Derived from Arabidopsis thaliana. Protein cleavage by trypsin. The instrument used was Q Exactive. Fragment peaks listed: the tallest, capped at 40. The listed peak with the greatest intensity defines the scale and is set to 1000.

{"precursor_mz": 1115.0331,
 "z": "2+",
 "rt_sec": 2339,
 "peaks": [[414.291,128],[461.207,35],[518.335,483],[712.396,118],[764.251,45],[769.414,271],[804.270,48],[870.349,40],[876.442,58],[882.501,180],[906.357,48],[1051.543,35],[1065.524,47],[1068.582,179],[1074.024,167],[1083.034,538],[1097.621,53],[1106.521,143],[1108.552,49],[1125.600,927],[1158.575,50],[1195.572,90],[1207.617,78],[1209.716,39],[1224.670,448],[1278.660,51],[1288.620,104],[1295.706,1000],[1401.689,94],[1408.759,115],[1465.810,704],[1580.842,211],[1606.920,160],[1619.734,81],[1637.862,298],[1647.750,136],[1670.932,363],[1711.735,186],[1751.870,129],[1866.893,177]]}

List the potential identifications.
AGSM(ox)DNGDGIAVGWLGH(cam)PVFR, high, 85%

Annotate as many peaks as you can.
712.396  y5
764.251  b8
769.414  y6
876.442  y16^2
882.501  y7
1051.543  y8-17
1068.582  y8
1083.034  p-64^2
1106.521  p-17^2
1108.552  y9-17
1125.600  y9
1224.670  y10
1278.660  y11-17
1295.706  y11
1465.810  y13
1580.842  y14
1637.862  y15
1647.750  b17-64
1711.735  b17

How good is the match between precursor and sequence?
Using the theoretical m/z of 1115.0289, one obtains an error of +3.7 ppm.

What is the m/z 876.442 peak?
At m/z 876.442 the ion is y16^2, which denotes the last 16 residues (NGDGIAVGWLGHPVFR), charge 2+.

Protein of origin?
Photosystem II CP47 reaction center protein (psbB, P56777), residues 327 to 347.

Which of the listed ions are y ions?
y5, y6, y7, y8, y9, y10, y11, y13, y14, y15 and y16.